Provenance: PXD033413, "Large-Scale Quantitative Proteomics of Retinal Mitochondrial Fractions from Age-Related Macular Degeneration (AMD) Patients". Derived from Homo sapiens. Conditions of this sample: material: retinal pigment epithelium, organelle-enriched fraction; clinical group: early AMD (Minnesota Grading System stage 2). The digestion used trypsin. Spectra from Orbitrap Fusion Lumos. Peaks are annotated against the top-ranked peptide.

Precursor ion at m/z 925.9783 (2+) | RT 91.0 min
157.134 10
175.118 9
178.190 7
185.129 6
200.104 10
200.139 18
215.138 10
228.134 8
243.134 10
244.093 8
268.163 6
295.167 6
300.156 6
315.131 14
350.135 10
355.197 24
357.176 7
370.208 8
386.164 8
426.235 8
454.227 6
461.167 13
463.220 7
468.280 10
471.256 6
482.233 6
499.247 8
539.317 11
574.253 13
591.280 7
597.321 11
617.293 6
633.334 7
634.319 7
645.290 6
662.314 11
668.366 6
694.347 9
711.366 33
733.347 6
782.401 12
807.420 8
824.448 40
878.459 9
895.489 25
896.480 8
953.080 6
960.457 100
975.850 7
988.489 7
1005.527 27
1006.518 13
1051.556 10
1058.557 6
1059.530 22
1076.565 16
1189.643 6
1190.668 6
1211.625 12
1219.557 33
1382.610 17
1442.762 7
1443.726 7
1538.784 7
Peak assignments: 295.167 y2, 1005.527 y8, 1076.565 y9, 1189.643 y10, 1538.784 y13, 185.129 b2, 370.208 b4, 499.247 b5, 662.314 b6, 1442.762 b13, 633.334 y5-H2O, 634.319 y5-NH3, 988.489 y8-NH3, 1058.557 y9-H2O, 1059.530 y9-NH3, 482.233 b5-NH3, 645.290 b6-NH3, 157.134 a2, 471.256 a5, 315.131 int(QGE), 350.135 int(GEY), 355.197 int(PEK), 357.176 int(IEN), 426.235 int(APEK), 463.220 int(GEYI), 468.280 int(PEKI), 711.366 int(PEKIEN)
Match: LAQGEYIAPEKIENIY
Probability: 99%
Modified residues: none | Chemical formula: C85H131N19O27 | Monoisotopic mass: 1849.9462 Da | Precursor mass error: -2.2 ppm | Backbone bonds with an ion: 9 of 15 | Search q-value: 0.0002 | Precursor neutral mass: 1849.942 Da